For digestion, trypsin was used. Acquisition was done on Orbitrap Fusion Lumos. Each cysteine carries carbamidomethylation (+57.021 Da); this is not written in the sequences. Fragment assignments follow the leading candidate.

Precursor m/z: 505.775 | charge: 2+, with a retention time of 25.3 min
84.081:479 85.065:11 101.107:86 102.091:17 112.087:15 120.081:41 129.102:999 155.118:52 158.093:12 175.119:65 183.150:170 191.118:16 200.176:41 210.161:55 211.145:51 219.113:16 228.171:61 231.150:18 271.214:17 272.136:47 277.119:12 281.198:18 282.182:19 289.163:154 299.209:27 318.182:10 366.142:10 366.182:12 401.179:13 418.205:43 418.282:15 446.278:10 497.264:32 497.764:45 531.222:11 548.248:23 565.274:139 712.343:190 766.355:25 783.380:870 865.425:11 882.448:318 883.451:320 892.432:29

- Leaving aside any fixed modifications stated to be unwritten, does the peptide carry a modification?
  No, none to report.

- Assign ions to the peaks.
  immonium K-NH3 = 84.081 | a1 = 101.107 | immonium R-NH3 = 112.087 | immonium F = 120.081 | y1-NH3 = 158.093 | y1 = 175.119 | int AF-CO = 191.118 | a2 = 200.176 | b2-H2O = 210.161 | b2-NH3 = 211.145 | int AF = 219.113 | b2 = 228.171 | a3 = 271.214 | y2-NH3 = 272.136 | int FE = 277.119 | b3-H2O = 281.198 | b3-NH3 = 282.182 | y2 = 289.163 | b3 = 299.209 | int VAF = 318.182 | int AFF = 366.182 | y3-NH3 = 401.179 | y3 = 418.205 | a4 = 418.282 | b4 = 446.278 | precursor-NH3 2+ = 497.264 | y4-NH3 = 548.248 | y4 = 565.274 | y5 = 712.343 | y6-NH3 = 766.355 | y6 = 783.380 | y7-NH3 = 865.425 | y7 = 882.448 | y7 isotope = 883.451

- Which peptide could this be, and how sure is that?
  1. KVAFFENR, probability 0.99

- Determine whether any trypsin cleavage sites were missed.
  The count is 1, after K1.